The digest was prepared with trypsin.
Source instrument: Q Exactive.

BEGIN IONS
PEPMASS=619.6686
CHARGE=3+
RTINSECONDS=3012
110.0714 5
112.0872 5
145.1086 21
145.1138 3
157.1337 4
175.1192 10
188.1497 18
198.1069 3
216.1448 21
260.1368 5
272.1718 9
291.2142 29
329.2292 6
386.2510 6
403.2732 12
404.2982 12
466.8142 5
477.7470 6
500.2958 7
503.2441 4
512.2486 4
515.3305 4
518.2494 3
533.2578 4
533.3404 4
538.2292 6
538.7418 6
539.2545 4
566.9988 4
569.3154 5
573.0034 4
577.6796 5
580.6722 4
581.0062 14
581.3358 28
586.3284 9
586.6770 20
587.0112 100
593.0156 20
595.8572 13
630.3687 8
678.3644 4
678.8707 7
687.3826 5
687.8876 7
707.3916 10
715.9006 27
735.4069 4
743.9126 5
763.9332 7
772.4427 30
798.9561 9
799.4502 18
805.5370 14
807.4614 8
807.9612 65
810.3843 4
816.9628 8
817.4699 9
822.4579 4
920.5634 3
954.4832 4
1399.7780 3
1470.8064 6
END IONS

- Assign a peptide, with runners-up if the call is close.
  [+144.1021]-ALGNS[+79.9663]NRDK[+144.1021]EIK[+144.1021] (99%)

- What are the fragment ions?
  y1 291.21
y2 404.30
y3 533.34
y4 805.54
y4(2+) 403.27
y5 920.56
y7(2+) 595.86
b1 216.14
b2 329.23
b3 386.25
b4 500.30
y3-H2O 515.33
y8-H3PO4(2+) 630.37
y9-H3PO4(2+) 687.38
y10-H3PO4(2+) 715.90
y11-H3PO4(2+) 772.44
b5-H3PO4 569.32
b8-H3PO4 954.48
b8-H3PO4(2+) 477.75
b10-H3PO4(2+) 678.36
a1 188.15
parent-H3PO4(3+) 587.01
R-NH3 immonium 112.09
cleaved tag 145.11
y9-H3PO4(2+) M+1 687.89

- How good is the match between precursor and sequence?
  Calculated m/z 619.6700 implies an error of -2.3 ppm.